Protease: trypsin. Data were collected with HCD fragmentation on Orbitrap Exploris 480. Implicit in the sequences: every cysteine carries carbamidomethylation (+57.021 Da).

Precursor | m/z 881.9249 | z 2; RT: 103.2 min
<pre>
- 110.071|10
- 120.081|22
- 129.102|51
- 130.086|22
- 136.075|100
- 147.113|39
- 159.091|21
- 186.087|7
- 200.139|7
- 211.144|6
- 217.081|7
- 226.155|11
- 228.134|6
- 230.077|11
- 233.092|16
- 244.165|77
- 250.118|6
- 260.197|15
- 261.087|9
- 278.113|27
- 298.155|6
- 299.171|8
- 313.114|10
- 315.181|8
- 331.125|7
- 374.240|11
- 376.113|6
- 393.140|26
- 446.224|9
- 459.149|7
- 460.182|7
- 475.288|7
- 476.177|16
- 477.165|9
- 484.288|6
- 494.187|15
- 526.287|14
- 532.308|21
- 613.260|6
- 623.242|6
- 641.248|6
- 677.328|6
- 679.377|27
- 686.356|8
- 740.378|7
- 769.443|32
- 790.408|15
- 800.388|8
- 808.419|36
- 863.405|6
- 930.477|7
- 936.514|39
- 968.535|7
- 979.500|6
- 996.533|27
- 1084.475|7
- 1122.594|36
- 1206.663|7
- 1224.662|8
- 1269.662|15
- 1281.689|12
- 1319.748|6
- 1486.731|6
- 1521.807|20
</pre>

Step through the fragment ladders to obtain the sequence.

Since the precursor at m/z 881.9249 has charge 2+, its neutral mass is 1761.835 Da.

From the C-terminus, the y series, with water plus one proton (19.018) as its origin:
y1 147.113: +128.095 = K
y2 260.197: +113.084 = L/I
y3 374.240: +114.043 = N
y4 475.288: +101.048 = T
y5 532.308: +57.020 = G
y6 679.377: +147.069 = F
y7 808.419: +129.042 = E
y8 936.514: +128.095 = K
y9 1122.594: +186.080 = W
y10 1269.662: +147.068 = F
Delta mass, final y ion to intact peptide (MH+): 493.18 = a gap, left open

Stepping through the b ions from the N-terminus, beginning from a proton (1.007):
b2 278.113: +277.106 = possibly N + Y
b3 393.140: +115.027 = D
b4 494.187: +101.047 = T
b(n) 1084.475: +590.288 = a gap, left open

Partial sequence: <277.106>DTFWKEFGTNLK. Each L may be isoleucine.

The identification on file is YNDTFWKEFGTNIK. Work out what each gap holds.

Gap 277.106 -> YN (277.106)
Whole peptide: calculated 1761.836 Da, measured 1761.835.

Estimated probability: 99%
Assigned peaks:
mz,ion
120.08,imm. F
129.10,y1-H2O
130.09,y1-NH3
136.08,imm. Y
147.11,y1
159.09,imm. W
200.14,int(NI-CO)
217.08,int(DT)
228.13,int(NI)
230.08,int(ND)
250.12,a2
260.20,y2
261.09,b2-NH3
278.11,b2
313.11,int(NDT-H2O)
315.18,int(WK)
331.13,int(NDT)
374.24,y3
376.11,b3-NH3
393.14,b3
475.29,y4
476.18,b4-H2O
477.17,b4-NH3
494.19,b4
532.31,y5
623.24,b5-H2O
679.38,y6
790.41,y7-H2O
800.39,y13^2
808.42,y7
936.51,y8
1084.48,b8
1122.59,y9
1269.66,y10